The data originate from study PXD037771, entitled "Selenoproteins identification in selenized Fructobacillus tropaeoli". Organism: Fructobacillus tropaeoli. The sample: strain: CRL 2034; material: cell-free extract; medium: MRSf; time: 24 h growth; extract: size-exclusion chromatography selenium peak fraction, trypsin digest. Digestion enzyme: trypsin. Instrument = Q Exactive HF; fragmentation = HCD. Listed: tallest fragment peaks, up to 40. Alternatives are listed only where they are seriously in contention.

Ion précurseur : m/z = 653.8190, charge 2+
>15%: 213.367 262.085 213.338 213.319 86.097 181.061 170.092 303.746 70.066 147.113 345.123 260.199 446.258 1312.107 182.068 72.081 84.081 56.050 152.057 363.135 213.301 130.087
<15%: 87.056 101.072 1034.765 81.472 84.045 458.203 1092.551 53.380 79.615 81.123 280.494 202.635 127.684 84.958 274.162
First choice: NM[+15.9949]TIADQAGEIK
Estimated probability: 90%
Elemental formula: C53H91N15O21S; Calculated mass: 1305.6235 Da; Precursor error: -0.0 ppm; Backbone bonds with an ion: 5 of 11; Stretches of unproven order: N1-M2, I4-A8, G9-E10
Fragment ions: 262.085 b2 | 86.097 immonium L/I | 147.113 y1 | 345.123 b3-H2O | 260.199 y2 | 446.258 y4 | 84.081 immonium K-NH3 | 363.135 b3 | 130.087 y1-NH3 | 87.056 a1 | 101.072 immonium Q | 84.045 immonium E-H2O | 458.203 b4-H2O